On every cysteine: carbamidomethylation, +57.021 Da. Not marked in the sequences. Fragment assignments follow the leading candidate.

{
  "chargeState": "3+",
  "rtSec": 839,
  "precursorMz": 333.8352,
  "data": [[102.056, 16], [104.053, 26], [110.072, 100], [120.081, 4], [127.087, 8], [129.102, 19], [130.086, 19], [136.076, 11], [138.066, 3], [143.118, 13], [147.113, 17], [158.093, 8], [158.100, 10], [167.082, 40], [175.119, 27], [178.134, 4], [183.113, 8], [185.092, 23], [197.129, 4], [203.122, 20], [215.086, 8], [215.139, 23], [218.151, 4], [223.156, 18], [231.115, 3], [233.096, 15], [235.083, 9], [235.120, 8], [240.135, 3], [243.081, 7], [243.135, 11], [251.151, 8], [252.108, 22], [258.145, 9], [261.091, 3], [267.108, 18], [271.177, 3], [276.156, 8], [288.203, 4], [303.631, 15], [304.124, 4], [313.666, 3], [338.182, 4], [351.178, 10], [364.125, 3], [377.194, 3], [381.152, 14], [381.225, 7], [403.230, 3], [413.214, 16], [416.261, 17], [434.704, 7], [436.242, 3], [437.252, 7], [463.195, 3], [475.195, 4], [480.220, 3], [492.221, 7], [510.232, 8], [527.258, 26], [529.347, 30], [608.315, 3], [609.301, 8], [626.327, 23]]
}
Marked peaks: 147.113 [y(1)]; 276.156 [y(2)]; 413.214 [y(3)]; 527.258 [y(4)]; 626.327 [y(5)]; 313.666 [y(5)^2+]; 243.135 [b(2)]; 129.102 [y(1)-18]; 130.086 [y(1)-17]; 258.145 [y(2)-18]; 510.232 [y(4)-17]; 608.315 [y(5)-18]; 609.301 [y(5)-17]; 434.704 [y(7)-18^2+]; 215.139 [a(2)]; 351.178 [VNH internal]; 381.152 [NHE internal]; 480.220 [VNHE internal]; 102.056 [E immonium]; 104.053 [M immonium]; 110.072 [H immonium]
Top hit: LEMVNHEK
Confidence: firm, 99%
Other contenders: none in contention
PTMs: none
Molecular formula: C42H70N12O14S
Precursor error: -1.7 ppm
From protein: Neurofilament medium polypeptide (NEFM, P07197)
Stretches of unproven order: L1-E2

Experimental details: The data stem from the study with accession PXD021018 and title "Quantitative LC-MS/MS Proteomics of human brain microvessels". The sample derives from Homo sapiens. The sample: material: brain microvessels; extract: tryptic peptides (FASP). Digestion: trypsin. Precursors were fragmented using HCD; instrument: Q Exactive HF.